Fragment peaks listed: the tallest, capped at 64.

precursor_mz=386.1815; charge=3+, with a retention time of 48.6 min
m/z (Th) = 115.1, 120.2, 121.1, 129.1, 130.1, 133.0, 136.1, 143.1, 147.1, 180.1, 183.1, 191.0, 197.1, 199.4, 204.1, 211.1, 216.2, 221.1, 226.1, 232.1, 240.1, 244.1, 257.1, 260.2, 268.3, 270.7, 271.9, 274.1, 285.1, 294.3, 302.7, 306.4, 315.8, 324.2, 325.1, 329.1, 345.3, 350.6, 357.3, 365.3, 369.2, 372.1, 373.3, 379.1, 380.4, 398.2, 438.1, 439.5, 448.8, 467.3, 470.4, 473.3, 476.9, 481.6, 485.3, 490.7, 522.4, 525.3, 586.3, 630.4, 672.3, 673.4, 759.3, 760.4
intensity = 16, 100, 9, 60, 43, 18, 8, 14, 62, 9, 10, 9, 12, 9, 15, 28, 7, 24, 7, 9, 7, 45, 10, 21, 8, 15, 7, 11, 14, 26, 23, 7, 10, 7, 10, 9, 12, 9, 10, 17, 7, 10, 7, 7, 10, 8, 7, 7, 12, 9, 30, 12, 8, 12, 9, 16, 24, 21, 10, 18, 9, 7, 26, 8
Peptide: LM[Oxidation]HSFC[Carbamidomethyl]AFK
Estimated probability: 99%
Modified residues: oxidation on M2 and carbamidomethylation on C6
Elemental formula: C52H77N13O13S2
Explained intensity: 38%
Backbone bonds with an ion: 8 of 8
Protein's organism: Homo sapiens
Observed mass: 1155.523 Da
Explained peaks: imm. F 120.2; y1 147.1; y1-H2O 129.1; y6 759.3; y2 294.3; y8 2+ 522.4; y4 525.3; y3 365.3; y7 2+ 448.8; y3 2+ 183.1; y5 672.3; b4 485.3; b3 398.2; y6 iso1 760.4

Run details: The sample is from Homo sapiens. Recorded for this sample: material: neuron-derived exosomes from blood plasma; clinical group: Parkinson disease; extract: L1CAM immunocapture, S-trap tryptic digest. Cleavage enzyme: trypsin. Note that the data were acquired on Orbitrap Fusion with HCD fragmentation. Fragments were measured at unit resolution, so match them within 0.5 m/z.